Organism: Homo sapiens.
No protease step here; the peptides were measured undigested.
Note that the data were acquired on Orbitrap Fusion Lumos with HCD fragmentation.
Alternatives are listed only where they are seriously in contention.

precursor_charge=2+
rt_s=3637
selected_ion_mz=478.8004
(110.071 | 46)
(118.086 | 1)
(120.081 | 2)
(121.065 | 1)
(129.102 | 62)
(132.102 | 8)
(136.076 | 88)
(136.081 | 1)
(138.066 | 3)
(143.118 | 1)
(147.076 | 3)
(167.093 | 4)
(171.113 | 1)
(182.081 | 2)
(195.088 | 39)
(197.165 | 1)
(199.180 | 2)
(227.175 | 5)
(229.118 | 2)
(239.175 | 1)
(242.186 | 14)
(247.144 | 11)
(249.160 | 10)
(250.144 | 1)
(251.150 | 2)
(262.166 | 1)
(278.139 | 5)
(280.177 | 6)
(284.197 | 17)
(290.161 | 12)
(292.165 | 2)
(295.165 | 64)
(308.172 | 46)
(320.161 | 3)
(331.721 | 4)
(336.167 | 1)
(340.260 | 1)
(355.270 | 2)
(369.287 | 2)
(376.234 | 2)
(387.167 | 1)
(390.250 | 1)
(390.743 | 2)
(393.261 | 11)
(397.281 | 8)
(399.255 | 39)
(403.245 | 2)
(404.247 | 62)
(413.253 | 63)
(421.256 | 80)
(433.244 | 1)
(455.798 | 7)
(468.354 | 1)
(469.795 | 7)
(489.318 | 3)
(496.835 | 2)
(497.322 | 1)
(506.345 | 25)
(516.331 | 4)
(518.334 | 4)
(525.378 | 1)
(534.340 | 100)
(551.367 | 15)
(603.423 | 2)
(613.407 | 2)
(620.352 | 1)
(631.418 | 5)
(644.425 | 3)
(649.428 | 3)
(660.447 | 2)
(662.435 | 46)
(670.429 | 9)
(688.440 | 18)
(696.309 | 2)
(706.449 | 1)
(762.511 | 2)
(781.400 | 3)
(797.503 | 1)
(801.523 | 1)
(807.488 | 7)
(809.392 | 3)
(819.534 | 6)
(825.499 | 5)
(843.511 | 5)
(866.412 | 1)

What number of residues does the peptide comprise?
Number of residues: 8.

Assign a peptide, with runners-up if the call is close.
HGIILKYI
Assignment confidence: very strong, 99%

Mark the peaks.
132.102: y1
295.165: y2
649.428: y5
762.511: y6
819.534: y7
195.088: b2
308.172: b3
421.256: b4
534.340: b5
662.435: b6
331.721: b6^2
825.499: b7
413.253: b7^2
518.334: y4-H2O
290.161: b3-H2O
403.245: b4-H2O
516.331: b5-H2O
644.425: b6-H2O
807.488: b7-H2O
404.247: b7-H2O^2
167.093: a2
280.177: a3
393.261: a4
506.345: a5
797.503: a7
469.795: precursor-H2O^2
143.118: internal-GI-CO
171.113: internal-GI
199.180: internal-II-CO
227.175: internal-II
242.186: internal-LK
284.197: internal-GII
292.165: internal-KY
340.260: internal-IIL
355.270: internal-ILK
397.281: internal-GIIL
468.354: internal-IILK
110.071: imm(H)
136.076: imm(Y)

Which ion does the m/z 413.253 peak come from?
Ion b7^2 is the peak at m/z 413.253: the first 7 residues (HGIILKY), charge 2+.

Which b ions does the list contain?
b2, b3, b4, b5, b6 and b7.

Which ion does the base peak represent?
It is b5 at m/z 534.340: the first 5 residues (HGIIL), charge 1+.

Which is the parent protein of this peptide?
ADP-ribosylation factor-like protein 6-interacting protein 1 (ARL6IP1, Q15041), residues 177 to 184.